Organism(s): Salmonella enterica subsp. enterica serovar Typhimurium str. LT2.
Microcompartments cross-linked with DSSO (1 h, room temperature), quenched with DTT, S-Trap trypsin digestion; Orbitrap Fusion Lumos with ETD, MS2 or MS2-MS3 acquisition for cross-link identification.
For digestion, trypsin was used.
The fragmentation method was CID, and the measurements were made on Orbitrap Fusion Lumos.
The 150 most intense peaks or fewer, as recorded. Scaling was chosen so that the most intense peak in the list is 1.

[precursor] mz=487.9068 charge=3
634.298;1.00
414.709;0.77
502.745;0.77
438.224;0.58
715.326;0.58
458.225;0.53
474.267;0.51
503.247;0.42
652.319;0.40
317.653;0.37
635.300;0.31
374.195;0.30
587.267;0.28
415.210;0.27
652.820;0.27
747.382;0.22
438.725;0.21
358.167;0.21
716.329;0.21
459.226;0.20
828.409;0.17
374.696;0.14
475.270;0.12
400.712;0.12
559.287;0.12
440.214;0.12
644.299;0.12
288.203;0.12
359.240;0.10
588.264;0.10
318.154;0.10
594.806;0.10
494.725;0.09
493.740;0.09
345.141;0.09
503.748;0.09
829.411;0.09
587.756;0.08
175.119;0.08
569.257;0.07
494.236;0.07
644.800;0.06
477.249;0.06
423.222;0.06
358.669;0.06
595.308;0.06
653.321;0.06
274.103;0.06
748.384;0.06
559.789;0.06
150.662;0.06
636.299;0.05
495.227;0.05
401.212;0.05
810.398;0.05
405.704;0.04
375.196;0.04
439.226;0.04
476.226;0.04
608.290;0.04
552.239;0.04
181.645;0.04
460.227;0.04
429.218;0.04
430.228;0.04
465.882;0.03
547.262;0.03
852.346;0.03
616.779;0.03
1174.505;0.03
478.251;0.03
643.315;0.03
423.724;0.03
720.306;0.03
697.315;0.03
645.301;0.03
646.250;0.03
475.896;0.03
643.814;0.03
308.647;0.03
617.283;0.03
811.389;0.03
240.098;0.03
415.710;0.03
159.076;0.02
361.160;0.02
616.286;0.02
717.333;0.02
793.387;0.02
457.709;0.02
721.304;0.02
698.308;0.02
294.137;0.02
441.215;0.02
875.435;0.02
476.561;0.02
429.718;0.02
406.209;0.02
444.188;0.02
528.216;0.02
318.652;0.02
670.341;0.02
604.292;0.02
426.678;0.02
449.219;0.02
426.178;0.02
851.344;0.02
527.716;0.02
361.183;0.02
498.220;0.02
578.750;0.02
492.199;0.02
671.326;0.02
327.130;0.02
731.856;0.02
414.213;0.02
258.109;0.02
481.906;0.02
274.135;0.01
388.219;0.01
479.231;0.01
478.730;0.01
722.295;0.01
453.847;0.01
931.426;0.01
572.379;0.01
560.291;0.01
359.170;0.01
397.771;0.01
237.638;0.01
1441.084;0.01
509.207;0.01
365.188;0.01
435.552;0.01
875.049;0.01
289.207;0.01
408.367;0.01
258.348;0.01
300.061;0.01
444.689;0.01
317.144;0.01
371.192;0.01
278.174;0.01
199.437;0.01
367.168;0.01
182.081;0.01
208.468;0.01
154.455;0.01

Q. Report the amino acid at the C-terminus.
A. R, that is, arginine.

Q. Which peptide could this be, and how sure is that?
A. SADALEQLC[Carbamidomethyl]DALR (99%)

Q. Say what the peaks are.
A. b2+ 159.076, y1+ 175.119, y4++ 237.638, EQ-H2O internal 240.098, EQ internal 258.109, b3+ 274.103, y2+ 288.203, y2+ iso1 289.207, y5-H2O++ 308.647, a4+ 317.144, y5++ 317.653, y5++ iso1 318.154, y5++ iso2 318.652, b4-H2O+ 327.130, b4+ 345.141, y3+ 359.240, y6-H2O++ 365.188, LEQ internal 371.192, y6++ 374.195, y6++ iso1 374.696, y6++ iso2 375.196, y7-H2O++ 429.218, y7-H2O++ iso1 429.718, a5+ 430.228, y7++ 438.224, y7++ iso1 438.725, y7++ iso2 439.226, b5-H2O+ 440.214, b5-H2O+ iso1 441.215, b5+ 458.225, b5+ iso1 459.226, b5+ iso2 460.227, y4+ 474.267, y4+ iso1 475.270, p-H2O+++ 481.906, y8-H2O++ 493.740, y8++ 502.745, y8++ iso1 503.247, y8++ iso2 503.748, y9++ 559.287, y9++ iso1 559.789, y9++ iso2 560.291, b6-H2O+ 569.257, b6+ 587.267, y10++ 594.806, y10++ iso1 595.308, y5-H2O+ 616.286, y5+ 634.298, y5+ iso1 635.300, y5+ iso2 636.299, y11-H2O++ 643.315, y11-H2O++ iso1 643.814, y11++ 652.319, y11++ iso1 652.820, y11++ iso2 653.321, b7-H2O+ 697.315, b7+ 715.326, b7+ iso1 716.329, b7+ iso2 717.333, y6+ 747.382, y6+ iso1 748.384, b8-H2O+ 810.398, b8-NH3+ 811.389, b8+ 828.409, b8+ iso1 829.411, y7+ 875.435, b11+ 1174.505

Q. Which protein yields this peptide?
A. Cobalt-precorrin-8 methylmutase (cbiC, Q05601, Salmonella typhimurium), residues 59 to 71; number of other genes with the same peptide: 22.

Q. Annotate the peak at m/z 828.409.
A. m/z 828.409 is labelled b8+, which refers to the first 8 residues (SADALEQL), charge 1+.

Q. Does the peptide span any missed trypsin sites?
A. There are none.